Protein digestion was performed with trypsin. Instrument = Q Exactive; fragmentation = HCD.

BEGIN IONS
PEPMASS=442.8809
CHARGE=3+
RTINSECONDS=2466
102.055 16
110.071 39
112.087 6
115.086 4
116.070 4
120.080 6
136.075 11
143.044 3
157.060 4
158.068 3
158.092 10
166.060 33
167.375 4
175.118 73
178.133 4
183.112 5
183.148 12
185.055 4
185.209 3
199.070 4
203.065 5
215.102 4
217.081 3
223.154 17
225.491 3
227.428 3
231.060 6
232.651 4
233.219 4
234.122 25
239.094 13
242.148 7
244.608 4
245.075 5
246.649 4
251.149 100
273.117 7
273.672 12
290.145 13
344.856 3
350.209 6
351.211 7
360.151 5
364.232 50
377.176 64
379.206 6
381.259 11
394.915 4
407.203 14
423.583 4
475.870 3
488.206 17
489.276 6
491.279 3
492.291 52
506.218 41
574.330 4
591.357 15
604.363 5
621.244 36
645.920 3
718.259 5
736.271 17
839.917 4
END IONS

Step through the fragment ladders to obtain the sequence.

With a charge of 3+, the precursor at m/z 442.8809 amounts to 1325.621 Da as a neutral molecule.

From the C-terminus, the y series, with water plus one proton (19.018) as its origin:
y1 175.118: +156.100 = R
y2 290.145: +115.027 = D
y3 377.176: +87.031 = S
y4 506.218: +129.042 = E
y5 621.244: +115.026 = D
y6 736.271: +115.027 = D
The last y ion falls 590.36 short of MH+, which corresponds to an unassigned stretch

Stepping through the b ions from the N-terminus, beginning from a proton (1.007):
b2 251.149: +250.142 = tentatively H + L/I, order unknown
b3 364.232: +113.083 = L/I
b4 492.291: +128.059 = Q
b5 591.357: +99.066 = V

Together the steps give {250.142}LQVDDESDR, with each open stretch written as its mass. L is written for L/I.

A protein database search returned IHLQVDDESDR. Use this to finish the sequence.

250.142 = IH (calculated 250.143)
Total: 1325.621 Da calculated, 1325.621 Da from the precursor.

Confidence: 99%
Interpreted peaks: b2 at 251.149 | y1 at 175.118 | y3 at 377.176 | b4 at 492.291 | b3 at 364.232 | y4 at 506.218 | H immonium at 110.071 | y5 at 621.244 | a2 at 223.154 | y6 at 736.271 | y4-H2O at 488.206 | E immonium at 102.055 | b5 at 591.357 | y2 at 290.145 | y1-NH3 at 158.092 | internal LQ at 242.148 | y2-NH3 at 273.117 | R-NH3 immonium at 112.087 | internal DD at 231.060 | internal HLQ at 379.206 | internal SD at 203.065 | internal DE at 245.075 | y3-NH3 at 360.151 | y6-H2O at 718.259 | internal SD-H2O at 185.055 | internal ES-H2O at 199.070 | b5-NH3 at 574.330 | internal VD at 215.102 | b4²⁺ at 246.649 | y4-H2O²⁺ at 244.608 | internal ES at 217.081